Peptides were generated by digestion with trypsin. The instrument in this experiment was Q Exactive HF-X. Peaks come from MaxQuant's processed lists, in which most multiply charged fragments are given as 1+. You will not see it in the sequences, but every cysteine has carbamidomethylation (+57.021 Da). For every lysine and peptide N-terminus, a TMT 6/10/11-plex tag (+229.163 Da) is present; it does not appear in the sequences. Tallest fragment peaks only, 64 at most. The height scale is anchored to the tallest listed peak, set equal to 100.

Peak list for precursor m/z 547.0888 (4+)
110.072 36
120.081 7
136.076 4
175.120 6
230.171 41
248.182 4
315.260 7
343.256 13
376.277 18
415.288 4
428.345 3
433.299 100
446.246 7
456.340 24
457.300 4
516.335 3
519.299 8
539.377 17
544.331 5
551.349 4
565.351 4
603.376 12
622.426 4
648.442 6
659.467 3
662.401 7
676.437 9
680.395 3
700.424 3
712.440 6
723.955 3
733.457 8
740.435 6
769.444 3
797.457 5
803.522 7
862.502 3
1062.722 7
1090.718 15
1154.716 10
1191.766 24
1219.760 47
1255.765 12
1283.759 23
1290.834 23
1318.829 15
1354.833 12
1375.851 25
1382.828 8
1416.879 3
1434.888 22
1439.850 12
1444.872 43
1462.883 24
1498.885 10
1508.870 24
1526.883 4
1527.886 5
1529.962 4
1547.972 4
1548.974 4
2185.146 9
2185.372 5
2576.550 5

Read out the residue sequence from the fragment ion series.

The precursor, m/z 547.0888 with charge state 4+, has neutral mass 2184.326 Da.

y series, read from the C-terminus, starting from water plus a proton (19.018):
y1 376.277: +357.259 = K(+229.16)
y2 433.299: +57.022 = G
y4 659.467: +226.168 = a gap consistent with L/I + L/I
y6 803.522: +144.055 = a gap, perhaps G + S
Intact peptide (MH+) less the final y ion: 1381.81 = a stretch that the mass alone does not identify

For the b series, read from the N-terminus and start from a proton (1.007):
b1 343.256: +342.249 = L/I with the terminal +229.16
b2 456.340: +113.084 = L/I
b3 603.376: +147.036 = M(+15.99)
b4 740.435: +137.059 = H
b5 797.457: +57.022 = G
b6 1154.716: +357.259 = K(+229.16)
b7 1283.759: +129.043 = E
b8 1382.828: +99.069 = V
b9 1439.850: +57.022 = G
b10 1526.883: +87.033 = S

Reading, N- to C-terminus: LLM[Oxidation]HGKEVGS[226.168]GK (unresolved stretches are given as masses). L stands for leucine or isoleucine, which have the same mass.

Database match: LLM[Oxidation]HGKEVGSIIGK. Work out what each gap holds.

The gap of 226.168 is II, calculated 226.168.
The whole peptide comes to 2184.327 Da, against 2184.326 measured.

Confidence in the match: 99%
Explained peaks: H immonium 110.072, whole tag 230.171, a1 315.260, b1 343.256, y1 376.277, y2-H2O 415.288, a2 428.345, y2 433.299, b2 456.340, b3-CH4SO 539.377, internal GKE 544.331, b3 603.376, y4 659.467, b4-CH4SO 676.437, a4 712.440, b5-CH4SO 733.457, b4 740.435, b5 797.457, y6 803.522, b6-CH4SO 1090.718, b6 1154.716, b7-CH4SO 1219.760, a7 1255.765, b7 1283.759, b8-CH4SO 1318.829, a8 1354.833, b9-CH4SO 1375.851, b8 1382.828, b9 1439.850, b10-CH4SO 1462.883, a10 1498.885, b10-H2O 1508.870, b10 1526.883, b10 iso1 1527.886